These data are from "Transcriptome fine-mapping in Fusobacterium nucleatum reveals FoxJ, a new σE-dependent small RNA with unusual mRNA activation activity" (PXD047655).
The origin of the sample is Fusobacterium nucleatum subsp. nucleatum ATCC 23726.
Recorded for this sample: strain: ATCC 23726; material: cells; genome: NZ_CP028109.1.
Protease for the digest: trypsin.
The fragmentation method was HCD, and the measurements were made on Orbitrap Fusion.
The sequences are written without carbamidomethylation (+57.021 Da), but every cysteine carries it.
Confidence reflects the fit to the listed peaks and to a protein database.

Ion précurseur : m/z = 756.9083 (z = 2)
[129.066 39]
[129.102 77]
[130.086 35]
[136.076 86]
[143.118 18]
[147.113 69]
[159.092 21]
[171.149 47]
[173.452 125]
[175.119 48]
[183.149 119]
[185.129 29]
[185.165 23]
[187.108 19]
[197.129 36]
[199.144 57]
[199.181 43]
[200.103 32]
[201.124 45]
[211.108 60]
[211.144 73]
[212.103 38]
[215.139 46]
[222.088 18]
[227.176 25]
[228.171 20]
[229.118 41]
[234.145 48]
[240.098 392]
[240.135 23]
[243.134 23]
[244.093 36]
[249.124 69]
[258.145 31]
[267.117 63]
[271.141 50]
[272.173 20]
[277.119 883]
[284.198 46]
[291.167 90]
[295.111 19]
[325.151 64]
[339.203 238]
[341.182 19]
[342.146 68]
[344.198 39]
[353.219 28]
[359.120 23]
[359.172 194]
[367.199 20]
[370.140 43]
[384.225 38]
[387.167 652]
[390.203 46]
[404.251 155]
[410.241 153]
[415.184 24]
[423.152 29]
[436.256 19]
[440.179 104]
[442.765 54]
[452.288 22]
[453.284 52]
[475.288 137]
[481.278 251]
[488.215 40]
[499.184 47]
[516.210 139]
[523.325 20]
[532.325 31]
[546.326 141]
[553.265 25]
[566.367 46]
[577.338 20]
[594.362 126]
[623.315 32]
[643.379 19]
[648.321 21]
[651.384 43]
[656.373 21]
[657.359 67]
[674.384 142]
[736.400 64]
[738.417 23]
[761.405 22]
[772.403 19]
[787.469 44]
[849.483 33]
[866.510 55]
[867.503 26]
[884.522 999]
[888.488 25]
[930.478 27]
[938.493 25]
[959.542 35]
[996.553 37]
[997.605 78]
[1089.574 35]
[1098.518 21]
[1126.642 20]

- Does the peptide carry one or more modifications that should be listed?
  The answer is yes: cyclisation to pyroglutamate on the N-terminus.

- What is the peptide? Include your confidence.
  (pyro)-QQFEIPIQAALGSK
Assignment confidence: very strong, 99%

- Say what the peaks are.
  129.102 y1-H2O | 130.086 y1-NH3 | 147.113 y1 | 183.149 internal-IP-CO | 185.129 internal-AL | 200.103 internal-QA | 211.144 internal-IP | 212.103 a2 | 215.139 internal-EI-CO | 222.088 b2-H2O | 234.145 y2 | 240.098 b2 | 240.135 internal-LGS-H2O | 243.134 internal-EI | 249.124 internal-FE-CO | 258.145 internal-LGS | 271.141 internal-QAA | 277.119 internal-FE | 291.167 y3 | 339.203 internal-PIQ | 359.172 a3 | 370.140 b3-NH3 | 384.225 internal-IQAA | 387.167 b3 | 390.203 internal-FEI | 404.251 y4 | 410.241 internal-PIQA | 442.765 y9²⁺ | 452.288 internal-IPIQ | 475.288 y5 | 481.278 internal-PIQAA | 488.215 a4 | 499.184 b4-NH3 | 516.210 b4 | 546.326 y6 | 594.362 internal-PIQAAL | 656.373 y7-H2O | 657.359 y7-NH3 | 674.384 y7 | 787.469 y8 | 866.510 y9-H2O | 867.503 y9-NH3 | 884.522 y9 | 997.605 y10 | 1126.642 y11